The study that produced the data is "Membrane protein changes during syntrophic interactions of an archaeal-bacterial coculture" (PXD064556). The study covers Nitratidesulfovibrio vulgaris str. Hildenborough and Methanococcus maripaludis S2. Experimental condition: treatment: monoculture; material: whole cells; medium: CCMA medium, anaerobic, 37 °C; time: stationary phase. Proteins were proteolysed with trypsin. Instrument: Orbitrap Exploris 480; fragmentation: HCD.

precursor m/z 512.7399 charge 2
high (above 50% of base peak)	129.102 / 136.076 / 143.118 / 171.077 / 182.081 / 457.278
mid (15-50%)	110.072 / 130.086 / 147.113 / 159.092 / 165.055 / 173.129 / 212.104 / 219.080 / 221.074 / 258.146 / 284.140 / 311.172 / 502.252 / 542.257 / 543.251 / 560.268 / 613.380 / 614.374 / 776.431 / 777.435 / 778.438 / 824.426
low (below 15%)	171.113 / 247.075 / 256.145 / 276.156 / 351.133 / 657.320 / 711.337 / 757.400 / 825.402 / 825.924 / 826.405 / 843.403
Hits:
- KSENTPWY [moderate, 70%]
Explained peaks:
ion	m/z
y1	182.08
b5	560.27
b6	657.32
b7	843.40
b5-H2O	542.26
b5-NH3	543.25
b7-H2O	825.40
immonium Y	136.08
immonium W	159.09